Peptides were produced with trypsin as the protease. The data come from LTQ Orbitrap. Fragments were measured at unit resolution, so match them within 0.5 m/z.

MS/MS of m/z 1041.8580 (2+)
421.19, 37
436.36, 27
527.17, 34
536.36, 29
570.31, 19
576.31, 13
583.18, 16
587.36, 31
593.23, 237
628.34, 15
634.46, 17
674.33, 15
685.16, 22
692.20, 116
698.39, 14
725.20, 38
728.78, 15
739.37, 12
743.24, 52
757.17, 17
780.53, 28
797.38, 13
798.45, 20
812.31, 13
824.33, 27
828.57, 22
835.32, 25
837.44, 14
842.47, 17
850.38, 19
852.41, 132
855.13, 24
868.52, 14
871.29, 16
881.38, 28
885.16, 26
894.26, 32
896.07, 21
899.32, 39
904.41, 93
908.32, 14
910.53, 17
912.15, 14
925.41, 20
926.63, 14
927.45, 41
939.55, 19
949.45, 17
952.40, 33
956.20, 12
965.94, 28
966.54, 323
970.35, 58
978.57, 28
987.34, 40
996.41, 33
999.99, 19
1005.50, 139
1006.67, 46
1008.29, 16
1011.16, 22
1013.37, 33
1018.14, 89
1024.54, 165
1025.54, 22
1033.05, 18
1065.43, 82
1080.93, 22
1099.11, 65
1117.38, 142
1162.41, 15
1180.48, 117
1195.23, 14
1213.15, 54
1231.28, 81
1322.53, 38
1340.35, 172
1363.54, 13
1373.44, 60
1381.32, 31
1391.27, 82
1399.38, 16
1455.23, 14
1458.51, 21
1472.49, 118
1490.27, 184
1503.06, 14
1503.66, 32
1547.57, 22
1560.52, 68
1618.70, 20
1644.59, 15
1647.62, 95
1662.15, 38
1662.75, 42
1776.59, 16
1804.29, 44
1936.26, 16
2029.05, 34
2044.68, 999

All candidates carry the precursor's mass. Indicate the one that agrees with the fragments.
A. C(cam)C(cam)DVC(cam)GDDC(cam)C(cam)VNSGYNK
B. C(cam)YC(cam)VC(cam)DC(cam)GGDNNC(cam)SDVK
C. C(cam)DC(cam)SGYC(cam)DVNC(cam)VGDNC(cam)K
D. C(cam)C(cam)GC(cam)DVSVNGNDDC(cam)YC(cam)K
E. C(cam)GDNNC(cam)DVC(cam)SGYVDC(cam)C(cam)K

Option C.

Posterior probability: 0.98
Annotated peaks: y3 at 421.19, y4 at 536.36, y5 at 593.23, y6 at 692.20, y7 at 852.41, y8 at 966.54, y9 at 1065.43, y10 at 1180.48, y11 at 1340.35, y12 at 1503.66, y13 at 1560.52, y14 at 1647.62, y14++ at 824.33, y15++ at 904.41, b6 at 743.24, b8 at 1018.14, b9 at 1117.38, b10 at 1231.28, b11 at 1391.27, b12 at 1490.27, b13 at 1547.57, b14 at 1662.75, y7-NH3 at 835.32, y11-H2O at 1322.53, b6-H2O at 725.20, b7-H2O at 885.16, b11-H2O at 1373.44, b12-H2O at 1472.49